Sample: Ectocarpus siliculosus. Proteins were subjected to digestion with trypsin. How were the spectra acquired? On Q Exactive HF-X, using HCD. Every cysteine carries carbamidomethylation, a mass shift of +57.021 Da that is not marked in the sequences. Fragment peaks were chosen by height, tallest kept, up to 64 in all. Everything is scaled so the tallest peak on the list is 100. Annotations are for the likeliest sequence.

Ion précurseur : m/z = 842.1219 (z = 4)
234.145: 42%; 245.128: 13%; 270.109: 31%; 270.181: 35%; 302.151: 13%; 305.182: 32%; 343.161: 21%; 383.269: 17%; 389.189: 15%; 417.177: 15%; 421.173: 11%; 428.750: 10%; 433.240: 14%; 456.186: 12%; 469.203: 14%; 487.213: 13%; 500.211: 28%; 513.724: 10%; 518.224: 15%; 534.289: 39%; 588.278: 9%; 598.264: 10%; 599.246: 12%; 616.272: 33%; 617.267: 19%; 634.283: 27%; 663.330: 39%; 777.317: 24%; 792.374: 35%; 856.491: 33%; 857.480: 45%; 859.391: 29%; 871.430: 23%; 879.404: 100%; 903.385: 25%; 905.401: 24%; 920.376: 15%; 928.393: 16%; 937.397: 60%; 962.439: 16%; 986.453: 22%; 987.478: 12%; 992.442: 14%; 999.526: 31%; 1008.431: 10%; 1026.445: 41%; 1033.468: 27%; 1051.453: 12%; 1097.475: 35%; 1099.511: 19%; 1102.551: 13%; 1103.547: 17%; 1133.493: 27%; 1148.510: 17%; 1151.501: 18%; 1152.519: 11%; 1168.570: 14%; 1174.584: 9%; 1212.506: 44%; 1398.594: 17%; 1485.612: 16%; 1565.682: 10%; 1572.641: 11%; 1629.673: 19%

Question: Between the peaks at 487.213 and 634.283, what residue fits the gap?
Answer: For a gap of 147.070, the match is phenylalanine (F), with residue mass 147.068.

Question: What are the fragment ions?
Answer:
* 234.145 = y2 +SK
* 305.182 = y3 +A
* 433.240 = y4 +Q
* 534.289 = y5 +T
* 663.330 = y6 +E
* 792.374 = y7 +E
* 879.404 = y8 +S
* 1026.445 = y9 +M[+15.9949]
* 513.724 = y9^2
* 1097.475 = y10 +A
* 1212.506 = y11 +D
* 1398.594 = y12 +W
* 1485.612 = y13 +S
* 1572.641 = y14 +S
* 1629.673 = y15 +G
* 937.397 = y17^2 +PF
* 343.161 = b3 +NVE
* 487.213 = b5 +GS
* 634.283 = b6 +F
* 903.385 = b9 +PGD
* 1151.501 = b11 +FT
* 962.439 = y9-CH4SO
* 1008.431 = y9-H2O
* 1148.510 = y11-CH4SO
* 905.401 = y17-CH4SO^2
* 928.393 = y17-H2O^2
* 469.203 = b5-H2O
* 616.272 = b6-H2O
* 1133.493 = b11-H2O
* 245.128 = int FP
* 270.109 = int PGD
* 302.151 = int FPG
* 417.177 = int FPGD
* 421.173 = int EGSF
* 518.224 = int PGDFT

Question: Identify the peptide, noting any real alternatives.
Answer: {"NVEGSFPGDFTLGGNPFGSSWDAM[+15.9949]SEETQASK": "99%"}

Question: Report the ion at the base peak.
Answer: m/z: 879.404 | Ion: y8 | Description: the last 8 residues (SEETQASK), charge 1+

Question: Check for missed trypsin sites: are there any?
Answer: No missed sites.